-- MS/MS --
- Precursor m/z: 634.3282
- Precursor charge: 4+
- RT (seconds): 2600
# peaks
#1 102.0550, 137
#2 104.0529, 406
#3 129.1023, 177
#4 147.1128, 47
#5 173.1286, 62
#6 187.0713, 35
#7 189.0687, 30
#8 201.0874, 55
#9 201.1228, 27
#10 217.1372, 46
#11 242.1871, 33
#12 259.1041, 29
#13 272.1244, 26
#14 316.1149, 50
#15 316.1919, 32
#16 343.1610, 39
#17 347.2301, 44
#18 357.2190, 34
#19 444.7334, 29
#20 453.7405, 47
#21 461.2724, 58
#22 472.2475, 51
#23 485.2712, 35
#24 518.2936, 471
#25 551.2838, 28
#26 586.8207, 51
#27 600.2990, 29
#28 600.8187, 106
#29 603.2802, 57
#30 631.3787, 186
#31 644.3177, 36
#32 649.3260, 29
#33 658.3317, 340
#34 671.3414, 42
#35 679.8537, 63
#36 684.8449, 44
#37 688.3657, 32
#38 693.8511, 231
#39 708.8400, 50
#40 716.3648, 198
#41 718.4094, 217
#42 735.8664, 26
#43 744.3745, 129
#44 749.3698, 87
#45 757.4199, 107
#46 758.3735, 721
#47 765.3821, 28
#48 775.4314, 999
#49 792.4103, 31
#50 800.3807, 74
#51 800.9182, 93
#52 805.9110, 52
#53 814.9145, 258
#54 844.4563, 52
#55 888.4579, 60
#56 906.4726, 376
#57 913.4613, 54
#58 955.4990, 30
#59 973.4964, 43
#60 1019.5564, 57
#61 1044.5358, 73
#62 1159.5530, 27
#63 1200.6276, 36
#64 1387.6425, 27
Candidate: KLDDMLKEAGVDAELMGSLGNSIK (99%)
Modified residues: none
Precursor error: +2.7 ppm
Explained intensity: 87%
Bonds covered: 19 of 23
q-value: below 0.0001
Protein match: Gliding motility-associated protein GldL (Celly_0758, F0RCB3)
Taxon: Cellulophaga lytica
Measured neutral mass: 2533.284 Da
Annotated peaks: y_8 775.4314, b_14(2+) 758.3735, y_5 518.2936, immonium M 104.0529, y_9 906.4726, b_12(2+) 658.3317, b_15(2+) 814.9145, b_13(2+) 693.8511, y_7 718.4094, b_6 716.3648, y_6 631.3787, y_1-H2O 129.1023, immonium E 102.0550, y_8-H2O 757.4199, b_11(2+) 600.8187, b_14-H2O(2+) 749.3698, b_9 1044.5358, internal-SL-CO 173.1286, y_9-H2O 888.4579, y_4 461.2724, b_5 603.2802, y_10 1019.5564, internal-EA 201.0874, b_15-H2O(2+) 805.9110, b_7 844.4563, internal-DAE 316.1149, y_9(2+) 453.7405, y_1 147.1128, y_3 347.2301, b_13-H2O(2+) 684.8449, b_8 973.4964, internal-AGVD 343.1610, b_11 1200.6276, internal-DA 187.0713, b_2 242.1871, a_6 688.3657, y_6(2+) 316.1919, b_8-H2O 955.4990, internal-MG 189.0687, internal-GNS 259.1041, b_12-H2O(2+) 649.3260, y_9-H2O(2+) 444.7334, b_10(2+) 551.2838, internal-SL 201.1228, internal-GVD 272.1244

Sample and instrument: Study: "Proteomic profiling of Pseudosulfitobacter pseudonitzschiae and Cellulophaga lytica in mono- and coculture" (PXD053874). The study's record names Cellulophaga lytica and Pseudosulfitobacter pseudonitzschiae. Cells harvested from RMAR agar plates, lysed in SDS/DTT buffer by sonication, digested using protein aggregation capture on microparticles; nano-LC (nLC1000) Orbitrap Exploris 480 data-dependent MS/MS, label-free quantification with MaxQuant. The sample: material: cells from agar colonies; medium: RMAR agar (1.2% agar). Enzyme used for proteolysis: trypsin. The instrument in this experiment was Orbitrap Exploris 480; ions were fragmented by HCD.